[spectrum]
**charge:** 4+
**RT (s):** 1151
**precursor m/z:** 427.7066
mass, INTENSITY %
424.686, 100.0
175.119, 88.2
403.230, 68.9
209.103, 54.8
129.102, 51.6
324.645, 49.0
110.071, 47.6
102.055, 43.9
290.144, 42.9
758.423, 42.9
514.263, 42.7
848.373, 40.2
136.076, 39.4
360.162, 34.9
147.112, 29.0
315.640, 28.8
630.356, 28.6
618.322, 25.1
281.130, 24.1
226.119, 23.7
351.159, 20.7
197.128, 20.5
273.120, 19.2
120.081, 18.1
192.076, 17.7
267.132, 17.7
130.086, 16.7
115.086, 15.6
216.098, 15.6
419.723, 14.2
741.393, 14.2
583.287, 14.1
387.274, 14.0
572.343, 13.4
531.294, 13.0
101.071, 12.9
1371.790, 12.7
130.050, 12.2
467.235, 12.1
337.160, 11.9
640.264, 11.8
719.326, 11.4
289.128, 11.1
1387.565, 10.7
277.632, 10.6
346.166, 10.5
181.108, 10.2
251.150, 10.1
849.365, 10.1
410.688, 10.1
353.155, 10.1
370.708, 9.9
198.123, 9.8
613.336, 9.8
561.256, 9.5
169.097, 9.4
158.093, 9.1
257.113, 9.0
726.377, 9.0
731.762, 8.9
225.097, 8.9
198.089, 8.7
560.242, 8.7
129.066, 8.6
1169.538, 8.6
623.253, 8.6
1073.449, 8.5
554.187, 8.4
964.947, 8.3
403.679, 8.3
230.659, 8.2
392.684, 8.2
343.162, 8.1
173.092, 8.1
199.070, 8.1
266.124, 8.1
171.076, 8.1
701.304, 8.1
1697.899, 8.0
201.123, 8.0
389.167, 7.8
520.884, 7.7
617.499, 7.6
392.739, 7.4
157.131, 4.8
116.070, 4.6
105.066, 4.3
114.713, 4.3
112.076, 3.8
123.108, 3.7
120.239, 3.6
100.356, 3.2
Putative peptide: AHQSHSAEIESQIDR
Estimated confidence: near certain
Other contenders: none
Modified residues: none
Elemental formula: C69H110N24O27
Theoretical neutral mass: 1706.7972 Da
Mass error: +0.0 ppm
Measured neutral mass: 1706.797 Da
Residues whose order the peaks leave open: A1-H2, S4-H5, I9-E10
Fragment ions: Imm-Q 101.071, Imm-E 102.055, Imm-H 110.071, y1-NH3 158.093, y1 175.119, a2 181.108, int(QS-H2O) 198.089, b2 209.103, int(QS) 216.098, int(SH) 225.097, int(HQ) 266.124, y2-NH3 273.120, b5++ 281.130, y2 290.144, b6-H2O++ 315.640, b6++ 324.645, b3 337.160, b7-H2O++ 351.159, int(HQS) 353.155, b7++ 360.162, y3 403.230, b8++ 424.686, y4-NH3 514.263, y4 531.294, b5 561.256, y5 618.322, b7-H2O 701.304, b7 719.326, b8 848.373, b10-NH3 1073.449

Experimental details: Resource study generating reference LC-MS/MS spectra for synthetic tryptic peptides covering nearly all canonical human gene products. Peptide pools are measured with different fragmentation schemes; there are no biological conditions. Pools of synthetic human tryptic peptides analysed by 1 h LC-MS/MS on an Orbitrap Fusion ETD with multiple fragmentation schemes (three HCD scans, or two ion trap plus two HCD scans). Note that fragmentation was by HCD. These are synthetic peptides, not a digest.